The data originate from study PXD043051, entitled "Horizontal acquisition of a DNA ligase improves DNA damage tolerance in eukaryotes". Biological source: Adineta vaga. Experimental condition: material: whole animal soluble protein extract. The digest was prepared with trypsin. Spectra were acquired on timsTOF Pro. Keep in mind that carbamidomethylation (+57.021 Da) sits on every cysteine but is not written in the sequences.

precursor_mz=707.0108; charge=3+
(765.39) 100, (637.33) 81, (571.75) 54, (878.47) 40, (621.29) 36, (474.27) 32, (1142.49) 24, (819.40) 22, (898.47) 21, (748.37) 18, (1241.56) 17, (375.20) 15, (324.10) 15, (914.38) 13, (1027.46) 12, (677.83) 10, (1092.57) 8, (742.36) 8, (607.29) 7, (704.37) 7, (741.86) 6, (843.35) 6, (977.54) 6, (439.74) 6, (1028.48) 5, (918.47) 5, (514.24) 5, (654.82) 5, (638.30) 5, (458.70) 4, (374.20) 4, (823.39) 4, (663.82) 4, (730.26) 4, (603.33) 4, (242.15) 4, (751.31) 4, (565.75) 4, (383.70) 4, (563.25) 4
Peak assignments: 878.47 y7; 439.74 y7++; 977.54 y8 +V; 1092.57 y9 +D; 603.33 y10++ +I; 898.47 y16++; 324.10 b2 +YC; 730.26 b6; 843.35 b7 +L; 914.38 b8 +A; 1027.46 b9 +I; 514.24 b9++; 1142.49 b10 +D; 571.75 b10++; 1241.56 b11 +V; 621.29 b11++; 375.20 int QFV
Likeliest peptide: YCPGHDLAIDVTQFVAE[+14.0157]R[+14.0157]
Probability correct: 35%
Observed mass: 2118.011 Da